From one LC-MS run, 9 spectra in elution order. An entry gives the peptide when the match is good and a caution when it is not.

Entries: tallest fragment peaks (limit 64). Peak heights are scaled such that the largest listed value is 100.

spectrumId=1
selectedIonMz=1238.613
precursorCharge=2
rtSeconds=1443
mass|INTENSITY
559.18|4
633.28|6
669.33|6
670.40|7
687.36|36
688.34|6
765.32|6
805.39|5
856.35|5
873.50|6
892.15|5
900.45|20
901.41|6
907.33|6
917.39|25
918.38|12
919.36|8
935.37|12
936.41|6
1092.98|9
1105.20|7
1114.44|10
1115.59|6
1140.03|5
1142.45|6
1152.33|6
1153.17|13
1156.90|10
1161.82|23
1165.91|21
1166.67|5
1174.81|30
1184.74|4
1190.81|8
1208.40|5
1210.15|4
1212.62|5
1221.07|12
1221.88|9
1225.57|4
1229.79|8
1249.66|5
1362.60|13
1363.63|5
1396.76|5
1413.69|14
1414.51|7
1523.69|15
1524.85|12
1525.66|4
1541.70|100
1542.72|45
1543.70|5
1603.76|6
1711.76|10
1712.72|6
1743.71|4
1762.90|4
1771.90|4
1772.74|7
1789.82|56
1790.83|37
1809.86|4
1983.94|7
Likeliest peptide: GPP(ox)GPAGTNGIP(ox)GTRGPSGEP(ox)GKNGAK, 35%; or something else, 65%
Peak annotations:
ion	m/z
y7+	687.36
y9+ +GE	873.50
y12+ +GPS	1114.44
y16+	1541.70
y18+ +GI	1711.76
y21+ +GTN	1983.94
y24++ +GPA	1105.20
y25++ +P(ox)	1161.82
y26++ +P	1210.15
b9+	765.32
b11+ +GI	935.37
b15+	1362.60
b18+ +GPS	1603.76
b20+ +GE	1789.82
y7-H2O+	669.33
y7-NH3+	670.40
y16-H2O+	1523.69
b8-H2O+	633.28
b10-NH3+	805.39
b11-H2O+	917.39
b20-H2O+	1771.90
b20-NH3+	1772.74
a11+	907.33
b24-NH3++ or b24-H2O++	1092.98
y7+ iso1	688.34
b11+ iso1	936.41
y12+ iso1	1115.59
b15+ iso1	1363.63
y16-H2O+ iso1	1524.85
y16+ iso1	1542.72
y18+ iso1	1712.72
b20+ iso1	1790.83

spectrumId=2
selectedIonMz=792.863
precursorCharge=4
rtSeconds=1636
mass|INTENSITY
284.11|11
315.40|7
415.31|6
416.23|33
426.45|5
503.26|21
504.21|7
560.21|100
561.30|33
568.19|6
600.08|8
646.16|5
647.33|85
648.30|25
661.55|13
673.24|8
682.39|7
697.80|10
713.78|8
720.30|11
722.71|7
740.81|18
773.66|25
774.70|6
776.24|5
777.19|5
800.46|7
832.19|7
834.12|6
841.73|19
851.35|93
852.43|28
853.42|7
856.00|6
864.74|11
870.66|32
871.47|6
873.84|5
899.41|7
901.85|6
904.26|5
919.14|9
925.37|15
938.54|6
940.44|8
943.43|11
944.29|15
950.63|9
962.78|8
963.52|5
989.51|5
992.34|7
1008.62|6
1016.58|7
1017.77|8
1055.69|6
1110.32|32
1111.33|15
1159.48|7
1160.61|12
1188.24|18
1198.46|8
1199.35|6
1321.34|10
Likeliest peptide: GPEGPPGKP(ox)GEDGEP(ox)GRNGNTGEVGFSGSP(ox)GAR, 30%; or GPEGPP(ox)GKPGEDGEP(ox)GRNGNTGEVGFSGSP(ox)GAR, 5%; or something else, 65%
The fragments leave the site open.
Peak annotations, assuming the first:
ion	m/z
y4+	416.23
y5+ +S	503.26
y6+ +G	560.21
y7+ +S	647.33
y9+ +GF	851.35
y19++	925.37
y20++ +E	989.51
y29+++	943.43
b3+ +GPE	284.11
b8+	720.30
b23++	1110.32
b25++ +VG	1188.24
b26+++ +F	841.73
b27+++ +S	870.66
b24+++ or y24-H2O+++	773.66
y5+ iso1	504.21
y6+ iso1	561.30
y7+ iso1	648.30
y9+ iso1	852.43

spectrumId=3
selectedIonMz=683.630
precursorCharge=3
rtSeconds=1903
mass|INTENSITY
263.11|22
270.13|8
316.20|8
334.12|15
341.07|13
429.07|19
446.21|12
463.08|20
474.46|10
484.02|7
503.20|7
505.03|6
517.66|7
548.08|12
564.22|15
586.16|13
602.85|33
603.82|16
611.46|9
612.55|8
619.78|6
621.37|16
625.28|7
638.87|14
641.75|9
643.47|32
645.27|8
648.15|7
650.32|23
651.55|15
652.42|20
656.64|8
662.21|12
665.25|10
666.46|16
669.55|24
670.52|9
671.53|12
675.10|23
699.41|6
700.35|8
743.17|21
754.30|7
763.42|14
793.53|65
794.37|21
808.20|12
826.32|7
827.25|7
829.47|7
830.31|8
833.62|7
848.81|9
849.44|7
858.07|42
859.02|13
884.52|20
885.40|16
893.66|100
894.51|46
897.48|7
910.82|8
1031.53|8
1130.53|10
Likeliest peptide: DM(ox)AETFDQGAHHAFGQGGR at M+1, 99%
Molecular formula: C85H122N28O30S; Theoretical neutral mass: 2046.8602 Da; Organism: Mus musculus; Residues whose order the peaks leave open: D1-M2, G9-A10, H12-A13, F14-R19
Peak annotations:
ion	m/z
y6+	621.37
y8+ +HA	829.47
y9++ +H	484.02
y11++ +GA	548.08
y13++ +DQ	669.55
y14++ +F	743.17
y15++ +T	793.53
y16++ +E	858.07
y17++ +A	893.66
b2+ +DM(ox)	263.11
b3+ +A	334.12
b4+ +E	463.08
b5+ +T	564.22
b7+ +FD	826.32
y17-H2O++	884.52
b3-H2O+	316.20

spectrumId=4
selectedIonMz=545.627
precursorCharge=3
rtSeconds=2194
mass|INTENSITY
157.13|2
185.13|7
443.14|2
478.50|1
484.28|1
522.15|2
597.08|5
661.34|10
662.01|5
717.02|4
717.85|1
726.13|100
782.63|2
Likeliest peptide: ALEESNYELEGK(+6)IK(+6), 90%
Molecular formula: C59[13C]12H115N17O26; Theoretical neutral mass: 1633.8602 Da; Residues whose order the peaks leave open: S5-K14
Peak annotations:
ion	m/z
y10++	597.08
y11++ +E	661.34
y12++ +E	726.13
y13+++ +L	522.15
b2+ +AL	185.13
b4+ +EE	443.14
y12-H2O++	717.02
a2+	157.13

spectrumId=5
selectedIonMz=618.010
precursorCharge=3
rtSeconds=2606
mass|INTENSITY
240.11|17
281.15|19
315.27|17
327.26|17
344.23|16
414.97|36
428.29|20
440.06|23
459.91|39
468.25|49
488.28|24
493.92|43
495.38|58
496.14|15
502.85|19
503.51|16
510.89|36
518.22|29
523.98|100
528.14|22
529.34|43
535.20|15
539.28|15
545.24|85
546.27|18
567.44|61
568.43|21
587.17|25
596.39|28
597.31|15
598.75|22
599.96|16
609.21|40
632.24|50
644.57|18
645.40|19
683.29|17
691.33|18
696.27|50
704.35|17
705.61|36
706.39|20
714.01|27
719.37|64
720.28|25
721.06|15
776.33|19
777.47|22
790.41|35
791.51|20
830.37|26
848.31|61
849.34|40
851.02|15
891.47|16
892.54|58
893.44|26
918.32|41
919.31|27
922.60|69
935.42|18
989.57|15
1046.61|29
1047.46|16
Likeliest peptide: SQK(+6)EVLVTIESSGTFSK(+6), 99%
Molecular formula: C68[13C]12H134N20O29; Theoretical neutral mass: 1851.0028 Da; Organism: Mus musculus; Residues whose order the peaks leave open: S1-L6, T14-F15, S16-K17
Peak annotations:
ion	m/z
y2+ +SK(+6)	240.11
y4+ +TF	488.28
y5+ +G	545.24
y6+ +S	632.24
y7+ +S	719.37
y8+ +E	848.31
b6+	691.33
b7+ +V	790.41
b8+ +T	891.47
b9++ +I	502.85
b10++ +E	567.44
b13++ +SSG	683.29
y8-H2O+	830.37
b9-H2O++	493.92
b12-H2O++	645.40
y5+ iso1	546.27
y7+ iso1	720.28
b7+ iso1	791.51
y8+ iso1	849.34

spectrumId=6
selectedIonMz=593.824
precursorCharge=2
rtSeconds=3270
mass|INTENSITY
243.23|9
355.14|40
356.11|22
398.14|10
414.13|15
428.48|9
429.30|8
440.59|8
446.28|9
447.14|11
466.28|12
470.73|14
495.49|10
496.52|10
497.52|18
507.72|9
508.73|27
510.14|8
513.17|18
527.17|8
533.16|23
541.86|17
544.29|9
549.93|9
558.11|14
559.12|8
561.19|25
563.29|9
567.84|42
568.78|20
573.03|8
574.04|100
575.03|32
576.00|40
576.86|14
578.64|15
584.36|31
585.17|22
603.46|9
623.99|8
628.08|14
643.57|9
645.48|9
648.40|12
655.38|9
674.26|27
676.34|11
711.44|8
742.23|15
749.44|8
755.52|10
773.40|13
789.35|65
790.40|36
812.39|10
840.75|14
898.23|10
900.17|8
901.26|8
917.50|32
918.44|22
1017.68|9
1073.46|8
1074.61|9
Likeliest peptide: LGVQDLFSSSK(+6), 99%
Molecular formula: C46[13C]6H85N13O18; Theoretical neutral mass: 1185.6337 Da; Residues whose order the peaks leave open: S8-K11
Peak annotations:
ion	m/z
y4+	414.13
y5+ +F	561.19
y6+ +L	674.26
y7+ +D	789.35
y8+ +Q	917.50
y9++ +V	508.73
y10+ +G	1073.46
b4+	398.14
b5+ +D	513.17
b7+ +LF	773.40
parent-H2O++	584.36
y7+ iso1	790.40
y8+ iso1	918.44

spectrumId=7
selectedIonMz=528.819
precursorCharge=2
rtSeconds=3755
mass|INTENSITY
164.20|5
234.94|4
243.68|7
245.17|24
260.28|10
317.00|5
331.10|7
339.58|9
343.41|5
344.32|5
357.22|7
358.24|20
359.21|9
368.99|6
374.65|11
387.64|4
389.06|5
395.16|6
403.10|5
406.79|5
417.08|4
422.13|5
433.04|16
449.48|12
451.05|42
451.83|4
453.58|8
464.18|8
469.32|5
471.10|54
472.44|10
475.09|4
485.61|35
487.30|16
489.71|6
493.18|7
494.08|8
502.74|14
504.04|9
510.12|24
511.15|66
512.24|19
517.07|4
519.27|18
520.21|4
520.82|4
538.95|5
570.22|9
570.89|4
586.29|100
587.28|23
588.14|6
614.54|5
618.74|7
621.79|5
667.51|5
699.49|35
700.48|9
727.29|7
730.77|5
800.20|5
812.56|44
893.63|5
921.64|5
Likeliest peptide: DQ(deam)LIVNLLK, 98%
Molecular formula: C48H85N11O15; Theoretical neutral mass: 1055.6227 Da; Organism: Mus musculus; Residues whose order the peaks leave open: D1-Q2, N6-L7, L8-K9
Peak annotations:
ion	m/z
y2+ +LK	260.28
y4+ +NL	487.30
y5+ +V	586.29
y6+ +I	699.49
y7+ +L	812.56
b2+ +DQ(deam)	245.17
b3+ +L	358.24
b4+ +I	471.10
b5+ +V	570.22
b8-NH3+	893.63
y5+ iso1	587.28
y6+ iso1	700.48

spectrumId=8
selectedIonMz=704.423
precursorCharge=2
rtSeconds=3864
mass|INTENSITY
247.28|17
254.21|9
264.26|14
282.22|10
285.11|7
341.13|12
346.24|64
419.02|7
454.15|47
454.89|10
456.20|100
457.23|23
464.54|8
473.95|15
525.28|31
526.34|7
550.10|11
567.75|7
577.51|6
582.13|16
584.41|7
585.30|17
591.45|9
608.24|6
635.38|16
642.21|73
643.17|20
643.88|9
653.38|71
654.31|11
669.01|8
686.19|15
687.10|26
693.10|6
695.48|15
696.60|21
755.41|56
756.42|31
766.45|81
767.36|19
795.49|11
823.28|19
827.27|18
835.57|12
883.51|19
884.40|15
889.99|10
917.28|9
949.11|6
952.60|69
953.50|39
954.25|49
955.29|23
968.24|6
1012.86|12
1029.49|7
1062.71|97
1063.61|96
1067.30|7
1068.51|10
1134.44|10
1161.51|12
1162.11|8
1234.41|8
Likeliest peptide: unassigned

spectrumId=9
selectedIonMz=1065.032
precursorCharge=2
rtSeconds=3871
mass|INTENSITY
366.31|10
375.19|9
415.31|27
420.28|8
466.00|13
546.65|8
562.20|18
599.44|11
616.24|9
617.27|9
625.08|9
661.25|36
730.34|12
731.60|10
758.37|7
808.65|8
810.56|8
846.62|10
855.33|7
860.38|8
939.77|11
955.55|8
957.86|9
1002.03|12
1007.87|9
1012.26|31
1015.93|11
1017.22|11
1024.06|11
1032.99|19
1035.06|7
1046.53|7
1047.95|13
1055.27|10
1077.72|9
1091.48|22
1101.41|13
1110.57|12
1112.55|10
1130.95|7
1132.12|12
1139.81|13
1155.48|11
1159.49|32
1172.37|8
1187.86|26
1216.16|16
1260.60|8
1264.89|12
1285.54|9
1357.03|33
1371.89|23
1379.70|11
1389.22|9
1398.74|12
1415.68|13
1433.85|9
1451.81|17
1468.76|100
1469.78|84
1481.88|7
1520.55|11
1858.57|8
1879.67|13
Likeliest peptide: VP(ox)WDFPPDTTLLDLQNNK, 40%; or VPW(ox)DFPPDTTLLDLQNNK, 30%; or something else, 30%
The fragments leave the site open.
Peak annotations, assuming the first:
ion	m/z
y3+ +NNK	375.19
y5+ +LQ	616.24
y10+	1159.49
y13+ +PPD	1468.76
y14++ +F	808.65
b5+	661.25
b6+ +P	758.37
b7+ +P	855.33
b11+	1285.54
b12+ +L	1398.74
y13-NH3+	1451.81
a6+	730.34
y13+ iso1	1469.78

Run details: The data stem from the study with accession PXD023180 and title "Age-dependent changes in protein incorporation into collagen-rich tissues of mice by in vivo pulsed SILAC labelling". The analysed material came from Mus musculus. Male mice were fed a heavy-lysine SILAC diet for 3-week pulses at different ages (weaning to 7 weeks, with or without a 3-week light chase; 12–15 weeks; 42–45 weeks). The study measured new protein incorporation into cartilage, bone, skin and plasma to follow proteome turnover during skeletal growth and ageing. Experimental condition: treatment: pulsed SILAC heavy lysine diet. The peptides result from digestion with trypsin. The technique used to fragment the peptides was CID. Fragment m/z values are accurate only to about 0.5.